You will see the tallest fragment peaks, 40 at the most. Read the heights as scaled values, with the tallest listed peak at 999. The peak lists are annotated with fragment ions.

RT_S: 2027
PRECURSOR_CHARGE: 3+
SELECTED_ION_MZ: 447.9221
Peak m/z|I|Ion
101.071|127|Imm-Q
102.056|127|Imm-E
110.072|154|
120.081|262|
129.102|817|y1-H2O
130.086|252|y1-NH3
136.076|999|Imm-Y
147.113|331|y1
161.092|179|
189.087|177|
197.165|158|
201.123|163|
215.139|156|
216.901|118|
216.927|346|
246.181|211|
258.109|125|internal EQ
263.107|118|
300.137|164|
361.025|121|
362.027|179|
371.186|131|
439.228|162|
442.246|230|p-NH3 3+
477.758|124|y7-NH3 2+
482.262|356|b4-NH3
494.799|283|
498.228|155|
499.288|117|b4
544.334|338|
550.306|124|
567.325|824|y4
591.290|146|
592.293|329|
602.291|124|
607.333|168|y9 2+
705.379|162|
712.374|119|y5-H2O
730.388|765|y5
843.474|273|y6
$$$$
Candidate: KLEQLYTRYK
ID confidence: confident
Lower-ranked matches: -
Modifications: none; Calculated mass: 1340.7452 Da; Precursor mass error: -0.6 ppm; Explained intensity: 56%; Bonds covered: 5 of 9; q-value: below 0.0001; Observed mass: 1340.744 Da

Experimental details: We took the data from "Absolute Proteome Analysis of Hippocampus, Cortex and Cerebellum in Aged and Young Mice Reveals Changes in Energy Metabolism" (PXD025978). The sample analysed here came from Mus musculus. Cleaved with trypsin. Setup: Q Exactive HF, HCD.